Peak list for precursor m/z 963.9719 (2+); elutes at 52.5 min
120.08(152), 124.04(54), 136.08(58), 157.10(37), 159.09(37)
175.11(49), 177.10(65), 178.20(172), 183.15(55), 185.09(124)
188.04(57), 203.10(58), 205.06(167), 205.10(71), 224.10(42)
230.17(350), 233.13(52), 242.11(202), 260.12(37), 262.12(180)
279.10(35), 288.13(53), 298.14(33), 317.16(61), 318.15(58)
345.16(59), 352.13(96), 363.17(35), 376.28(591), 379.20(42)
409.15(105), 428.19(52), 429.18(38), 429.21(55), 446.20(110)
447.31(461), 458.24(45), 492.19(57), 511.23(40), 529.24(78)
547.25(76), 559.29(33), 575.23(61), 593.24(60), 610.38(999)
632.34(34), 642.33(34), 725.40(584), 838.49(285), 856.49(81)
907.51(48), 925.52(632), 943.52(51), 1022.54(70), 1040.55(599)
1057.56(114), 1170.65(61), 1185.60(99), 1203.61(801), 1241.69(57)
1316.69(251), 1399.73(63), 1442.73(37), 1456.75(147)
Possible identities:
  TTGFGM[Oxidation]IYDSLDYAK[TMT6plex]: 99%
Mods: oxidation on M6 and a TMT 6/10/11-plex tag on K15
Chemical formula: C84[13C]4H132N17[15N]O28S
Precursor error: +0.5 ppm
Intensity explained: 82%
Bonds covered: 11 of 14
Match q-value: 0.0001
Precursor neutral mass: 1925.929 Da
Labelled peaks: 376.28: y1, 447.31: y2, 610.38: y3, 725.40: y4, 838.49: y5, 925.52: y6, 1040.55: y7, 1203.61: y8, 1316.69: y9, 203.10: b2, 260.12: b3, 907.51: y6-H2O, 1022.54: y7-H2O, 1185.60: y8-H2O, 1399.73: y10-CH4SO, 1456.75: y11-CH4SO, 185.09: b2-H2O, 242.11: b3-H2O, 446.20: b5-H2O, 547.25: b6-CH4SO, 593.24: b6-H2O, 175.11: a2, 177.10: internal GF-CO, 205.06: internal GM[Oxidation], 205.10: internal GF, 262.12: internal GFG, 279.10: internal YD, 318.15: internal GM[Oxidation]I, 352.13: internal FGM[Oxidation], 363.17: internal TGFG, 409.15: internal GFGM[Oxidation], 120.08: immonium F, 136.08: immonium Y, 230.17: whole tag

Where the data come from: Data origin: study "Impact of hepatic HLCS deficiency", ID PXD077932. The sample comes from Mus musculus. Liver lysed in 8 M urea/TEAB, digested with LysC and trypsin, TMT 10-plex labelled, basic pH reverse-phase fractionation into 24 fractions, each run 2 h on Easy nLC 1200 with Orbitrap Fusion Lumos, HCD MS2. The sample: run type: fraction series; material: liver; genotype: Hlcs floxed; time: 24 h fasted; tmt mix: eGFP-injected control and iCre-injected Hlcs liver knockout; fraction: 1. The digest was prepared with trypsin. Instrument and fragmentation method: Orbitrap Fusion Lumos, HCD.